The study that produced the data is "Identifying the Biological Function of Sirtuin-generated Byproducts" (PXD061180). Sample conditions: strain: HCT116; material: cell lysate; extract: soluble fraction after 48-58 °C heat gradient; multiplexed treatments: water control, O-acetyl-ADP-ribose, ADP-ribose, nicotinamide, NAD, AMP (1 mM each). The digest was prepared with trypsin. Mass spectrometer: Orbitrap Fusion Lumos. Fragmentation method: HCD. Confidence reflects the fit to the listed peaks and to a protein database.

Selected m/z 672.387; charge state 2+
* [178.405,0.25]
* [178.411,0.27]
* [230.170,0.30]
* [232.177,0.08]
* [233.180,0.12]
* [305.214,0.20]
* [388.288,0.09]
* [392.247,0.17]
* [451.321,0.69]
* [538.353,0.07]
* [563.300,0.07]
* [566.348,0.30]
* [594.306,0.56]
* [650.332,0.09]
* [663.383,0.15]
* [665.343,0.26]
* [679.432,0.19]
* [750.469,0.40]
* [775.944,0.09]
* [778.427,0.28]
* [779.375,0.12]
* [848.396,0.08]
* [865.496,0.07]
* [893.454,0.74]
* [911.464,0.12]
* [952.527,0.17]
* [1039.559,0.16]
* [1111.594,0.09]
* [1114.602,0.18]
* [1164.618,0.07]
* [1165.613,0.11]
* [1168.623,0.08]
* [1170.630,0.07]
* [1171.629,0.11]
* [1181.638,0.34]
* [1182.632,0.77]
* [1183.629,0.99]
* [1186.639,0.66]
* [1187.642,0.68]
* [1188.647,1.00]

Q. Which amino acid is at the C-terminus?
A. K = lysine.

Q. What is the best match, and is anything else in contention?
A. [TMTpro]-SSDALDK[TMTpro] [very high]

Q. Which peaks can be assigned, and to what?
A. tag ion 305.214 | b1 392.247 | y1 451.321 | y2 566.348 | b3 594.306 | precursor-18^2 663.383 | b4 665.343 | y3 679.432 | y4 750.469 | b5 778.427 | y5 865.496 | b6 893.454 | y6 952.527

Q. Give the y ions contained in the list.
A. y1, y2, y3, y4, y5 and y6.

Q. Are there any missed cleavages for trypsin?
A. No missed cleavages.

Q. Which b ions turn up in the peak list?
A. b1, b3, b4, b5 and b6.

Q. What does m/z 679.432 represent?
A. Assignment for m/z 679.432: y3, i.e. the last 3 residues (LDK), charge 1+.